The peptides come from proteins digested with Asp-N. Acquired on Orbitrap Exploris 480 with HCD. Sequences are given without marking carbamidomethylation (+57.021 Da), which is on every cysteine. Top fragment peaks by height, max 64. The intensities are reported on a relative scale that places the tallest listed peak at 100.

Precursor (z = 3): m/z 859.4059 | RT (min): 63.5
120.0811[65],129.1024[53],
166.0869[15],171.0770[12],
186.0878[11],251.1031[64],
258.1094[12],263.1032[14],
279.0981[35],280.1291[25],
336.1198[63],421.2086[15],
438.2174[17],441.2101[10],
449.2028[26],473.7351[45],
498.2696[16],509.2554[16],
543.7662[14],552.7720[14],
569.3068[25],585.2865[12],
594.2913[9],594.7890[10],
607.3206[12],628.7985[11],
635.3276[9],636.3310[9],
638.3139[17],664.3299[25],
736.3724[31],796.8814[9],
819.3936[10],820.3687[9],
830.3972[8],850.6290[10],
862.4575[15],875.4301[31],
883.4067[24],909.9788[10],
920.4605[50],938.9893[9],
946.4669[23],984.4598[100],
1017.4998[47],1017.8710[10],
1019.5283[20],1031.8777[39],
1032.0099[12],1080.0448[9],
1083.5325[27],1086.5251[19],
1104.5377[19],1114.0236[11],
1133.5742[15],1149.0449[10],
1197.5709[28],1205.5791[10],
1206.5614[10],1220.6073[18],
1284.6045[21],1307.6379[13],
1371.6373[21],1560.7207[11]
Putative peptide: DYGIKSPNAASTSSNVTM(ox)TRGAANF (confidence 99%)
Modified residues: oxidation on M18
Chemical formula: C107H170N32O40S
Error: -0.5 ppm
Explained intensity: 75%
Identified fragments: 166.0869 y1, 280.1291 y2, 635.3276 y6, 736.3724 y7, 883.4067 y8, 984.4598 y9, 1083.5325 y10, 1197.5709 y11, 1284.6045 y12, 1371.6373 y13, 279.0981 b2, 336.1198 b3, 449.2028 b4, 664.3299 b6, 875.4301 b8, 438.2174 b8++, 946.4669 b9, 473.7351 b9++, 1017.4998 b10, 509.2554 b10++, 1104.5377 b11, 552.7720 b11++, 1205.5791 b12, 796.8814 b16++, 1149.0449 b23++, 263.1032 y2-NH3, 920.4605 y9-CH4SO, 1019.5283 y10-CH4SO, 1133.5742 y11-CH4SO, 1220.6073 y12-CH4SO, 1307.6379 y13-CH4SO, 1086.5251 b11-H2O, 543.7662 b11-H2O++, 594.2913 b12-H2O++, 594.7890 b12-NH3++, 251.1031 a2, 421.2086 a4, 186.0878 int. NA, 441.2101 int. PNAAS, 120.0811 imm. F